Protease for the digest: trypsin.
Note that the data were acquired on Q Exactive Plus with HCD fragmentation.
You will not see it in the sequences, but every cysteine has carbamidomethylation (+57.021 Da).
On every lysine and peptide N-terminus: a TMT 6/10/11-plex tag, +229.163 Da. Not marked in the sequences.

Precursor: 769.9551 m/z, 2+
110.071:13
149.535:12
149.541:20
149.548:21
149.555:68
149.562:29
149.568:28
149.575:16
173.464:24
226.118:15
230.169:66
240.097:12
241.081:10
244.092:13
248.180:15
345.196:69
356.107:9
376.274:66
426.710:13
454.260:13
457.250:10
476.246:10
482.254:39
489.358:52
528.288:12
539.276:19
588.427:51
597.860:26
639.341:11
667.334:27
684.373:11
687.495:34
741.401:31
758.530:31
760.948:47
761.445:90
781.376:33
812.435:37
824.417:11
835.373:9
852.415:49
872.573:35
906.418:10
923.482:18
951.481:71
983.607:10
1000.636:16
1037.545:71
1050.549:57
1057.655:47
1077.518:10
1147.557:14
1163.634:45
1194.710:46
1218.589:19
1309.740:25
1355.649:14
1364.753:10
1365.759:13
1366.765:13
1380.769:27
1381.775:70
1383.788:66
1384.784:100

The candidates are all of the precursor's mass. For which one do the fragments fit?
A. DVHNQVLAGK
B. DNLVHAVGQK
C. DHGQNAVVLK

C, which is DHGQNAVVLK. A count of matched b and y ions gives 5 for A, 5 for B and 21 for C.

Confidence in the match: 0.99
Assigned peaks:
376.274 → y1 +K
489.358 → y2 +L
588.427 → y3 +V
687.495 → y4 +V
758.530 → y5 +A
872.573 → y6 +N
1000.636 → y7 +Q
1057.655 → y8 +G
1194.710 → y9 +H
597.860 → y9++
345.196 → b1 +D
482.254 → b2 +H
539.276 → b3 +G
667.334 → b4 +Q
781.376 → b5 +N
852.415 → b6 +A
426.710 → b6++
951.481 → b7 +V
476.246 → b7++
1050.549 → b8 +V
1163.634 → b9 +L
983.607 → y7-NH3
454.260 → a2
639.341 → a4
824.417 → a6
923.482 → a7
760.948 → precursor-H2O++
761.445 → precursor-NH3++
110.071 → imm. H
230.169 → cleaved tag